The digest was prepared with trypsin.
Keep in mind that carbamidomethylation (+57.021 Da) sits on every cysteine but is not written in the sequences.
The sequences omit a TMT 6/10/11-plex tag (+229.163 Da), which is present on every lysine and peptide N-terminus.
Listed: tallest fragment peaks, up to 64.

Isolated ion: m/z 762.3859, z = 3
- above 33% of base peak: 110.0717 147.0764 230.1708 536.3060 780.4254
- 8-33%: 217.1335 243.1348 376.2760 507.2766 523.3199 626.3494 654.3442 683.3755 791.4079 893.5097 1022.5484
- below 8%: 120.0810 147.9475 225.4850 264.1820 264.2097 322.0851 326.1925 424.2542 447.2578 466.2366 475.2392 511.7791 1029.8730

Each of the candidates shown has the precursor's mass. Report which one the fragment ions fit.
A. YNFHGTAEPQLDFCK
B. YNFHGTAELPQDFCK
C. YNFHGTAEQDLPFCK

Answer: C

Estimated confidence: high
Fragment matches: 780.4254 -> y(4) | 110.0717 -> immonium H | 536.3060 -> y(2) | 230.1708 -> whole tag | 654.3442 -> b(3) | 376.2760 -> y(1) | 507.2766 -> b(2) | 791.4079 -> b(4) | 683.3755 -> y(3) | 626.3494 -> a(3) | 893.5097 -> y(5) | 120.0810 -> immonium F | 475.2392 -> b(6)(2+) | 447.2578 -> y(5)(2+) | 466.2366 -> b(6)-18(2+)